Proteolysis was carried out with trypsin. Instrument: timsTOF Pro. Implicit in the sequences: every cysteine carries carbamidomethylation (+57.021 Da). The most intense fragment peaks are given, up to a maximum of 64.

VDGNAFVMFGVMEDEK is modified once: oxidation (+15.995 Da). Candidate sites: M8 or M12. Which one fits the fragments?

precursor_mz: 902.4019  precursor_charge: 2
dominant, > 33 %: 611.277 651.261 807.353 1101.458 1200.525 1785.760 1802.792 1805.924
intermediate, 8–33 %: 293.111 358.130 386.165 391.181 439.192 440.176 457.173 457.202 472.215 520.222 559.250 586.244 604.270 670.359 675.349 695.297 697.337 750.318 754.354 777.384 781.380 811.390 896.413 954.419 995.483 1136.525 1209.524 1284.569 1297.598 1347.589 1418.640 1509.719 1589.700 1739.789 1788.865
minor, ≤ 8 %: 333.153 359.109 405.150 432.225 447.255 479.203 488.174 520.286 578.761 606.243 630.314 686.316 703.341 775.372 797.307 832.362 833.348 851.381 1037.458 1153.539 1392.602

On the basis of y5 at 651.261, y7 at 807.353 and y8 at 954.419, the site that fits is M8, not M12. The site is M8, that is, VDGNAFVM[Oxidation]FGVMEDEK.

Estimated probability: 99%
What each peak is: {"y3": 391.181, "y4": 520.222, "y5": 651.261, "y7": 807.353, "y8": 954.419, "y9": 1101.458, "y10": 1200.525, "y11": 1347.589, "y12": 1418.640, "y14": 1589.700, "b4": 386.165, "b5": 457.202, "b6": 604.270, "b7": 703.341, "b11": 1153.539, "b12": 1284.569, "y9-CH4SO": 1037.458, "y10-CH4SO": 1136.525, "b5-H2O": 439.192, "b5-NH3": 440.176, "b7-NH3": 686.316, "b8-H2O": 832.362, "b8-NH3": 833.348, "internal-NAF": 333.153, "internal-NAFV": 432.225}